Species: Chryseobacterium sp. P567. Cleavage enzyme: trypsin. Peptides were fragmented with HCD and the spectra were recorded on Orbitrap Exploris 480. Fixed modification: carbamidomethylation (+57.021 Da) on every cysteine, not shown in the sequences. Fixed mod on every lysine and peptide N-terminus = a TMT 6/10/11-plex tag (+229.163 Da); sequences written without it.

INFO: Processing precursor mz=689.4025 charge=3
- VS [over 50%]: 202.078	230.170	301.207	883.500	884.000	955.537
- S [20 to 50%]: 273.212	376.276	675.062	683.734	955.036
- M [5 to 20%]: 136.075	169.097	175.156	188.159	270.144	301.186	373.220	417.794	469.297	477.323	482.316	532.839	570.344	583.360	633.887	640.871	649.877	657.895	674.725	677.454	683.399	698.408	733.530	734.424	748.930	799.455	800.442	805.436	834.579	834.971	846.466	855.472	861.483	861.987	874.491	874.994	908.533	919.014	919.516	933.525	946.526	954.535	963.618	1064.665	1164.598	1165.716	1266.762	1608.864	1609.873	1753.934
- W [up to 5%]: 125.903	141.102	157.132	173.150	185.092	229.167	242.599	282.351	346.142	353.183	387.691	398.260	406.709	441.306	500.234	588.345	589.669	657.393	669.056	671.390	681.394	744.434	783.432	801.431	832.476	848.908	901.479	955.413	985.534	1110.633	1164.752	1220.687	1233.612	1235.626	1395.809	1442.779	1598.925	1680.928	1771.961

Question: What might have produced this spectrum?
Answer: APATTETTTETKK, probability 0.99

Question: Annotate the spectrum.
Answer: cleaved tag 230.17, int. PAT 270.14, a(1) 273.21, b(1) 301.21, y(1) 376.28, b(2) 398.26, y(3)++ 417.79, a(3) 441.31, b(3) 469.30, y(4)++ 482.32, int. PATTE 500.23, y(5)++ 532.84, b(4) 570.34, y(6)++ 583.36, y(7)++ 633.89, b(5) 671.39, prec-H2O+++ 683.40, y(8)++ 698.41, y(2) 733.53, y(9)++ 748.93, y(10)++ 799.46, b(6) 800.44, y(3) 834.58, y(11)++ 834.97, y(12)-H2O++ 874.49, y(12)-NH3++ 874.99, y(12)++ 883.50, y(12)++ isotope 884.00, b(7) 901.48, y(4) 963.62, y(5) 1064.67, y(6) 1165.72, y(7) 1266.76, y(8) 1395.81

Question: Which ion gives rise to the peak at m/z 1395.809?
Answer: The signal at m/z 1395.809 corresponds to y(8), namely the last 8 residues (ETTTETKK), charge 1+.

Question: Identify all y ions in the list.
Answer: y1, y2, y3, y4, y5, y6, y7, y8, y9, y10, y11 and y12.

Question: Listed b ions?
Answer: b1, b2, b3, b4, b5, b6 and b7.